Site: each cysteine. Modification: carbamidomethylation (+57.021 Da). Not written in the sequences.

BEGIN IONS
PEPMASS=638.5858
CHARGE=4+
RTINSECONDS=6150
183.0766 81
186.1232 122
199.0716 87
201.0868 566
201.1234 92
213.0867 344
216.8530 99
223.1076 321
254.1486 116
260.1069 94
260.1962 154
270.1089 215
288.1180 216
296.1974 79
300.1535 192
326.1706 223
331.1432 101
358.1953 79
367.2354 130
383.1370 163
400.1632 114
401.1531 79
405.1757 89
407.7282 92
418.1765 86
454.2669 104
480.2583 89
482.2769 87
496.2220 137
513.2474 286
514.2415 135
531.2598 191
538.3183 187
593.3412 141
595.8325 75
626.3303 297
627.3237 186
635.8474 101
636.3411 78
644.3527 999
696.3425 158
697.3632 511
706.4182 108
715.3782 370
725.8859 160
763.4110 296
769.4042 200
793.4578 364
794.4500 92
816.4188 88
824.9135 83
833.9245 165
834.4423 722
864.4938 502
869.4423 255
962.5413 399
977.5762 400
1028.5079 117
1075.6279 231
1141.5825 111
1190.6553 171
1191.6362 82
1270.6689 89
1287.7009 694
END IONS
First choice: QMASILAVAESYPDLKANQNFLK
Reliability: confident, 99%
Also possible: nothing close
Modified residues: none
Calculated mass: 2550.3152 Da
Error: -0.4 ppm
Matched intensity: 70%
Bonds covered: 17 of 22
From protein: LemA family protein (lemA, Q93D94)
Residues: 96-118
Observed mass: 2550.314 Da
Annotation: 644.3527 (b6), 834.4423 (y7), 1287.7009 (y11), 201.0868 (int AE), 697.3632 (b7-H2O), 962.5413 (y8), 715.3782 (b7), 213.0867 (int PD), 626.3303 (b6-H2O), 763.4110 (y6), 513.2474 (b5-H2O), 869.4423 (y15++), 1075.6279 (y9), 326.1706 (int PDL), 288.1180 (int AES), 270.1089 (int AES-H2O), 769.4042 (y13++), 300.1535 (int VAE), 531.2598 (b5), 538.3183 (y9++), 627.3237 (b6-NH3), 1190.6553 (y10), 833.9245 (y14++), 725.8859 (y12++), 260.1962 (y2), 400.1632 (b4-H2O), 454.2669 (int PDLK), 331.1432 (b3), 635.8474 (y11-NH3++), 260.1069 (b2), 201.1234 (int SI), 1270.6689 (y11-NH3), 418.1765 (b4), 824.9135 (y14-H2O++), 183.0766 (int AE-H2O), 401.1531 (b4-NH3), 595.8325 (y10++)

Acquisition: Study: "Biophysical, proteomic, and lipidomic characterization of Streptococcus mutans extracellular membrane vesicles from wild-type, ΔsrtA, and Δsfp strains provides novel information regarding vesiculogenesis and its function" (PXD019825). Source organism: Streptococcus mutans serotype C. Experimental condition: material: cytoplasmic membrane; medium: Terleckyj defined medium; genotype: srtA deletion. Peptides were produced with trypsin as the protease. Recorded on Q Exactive HF.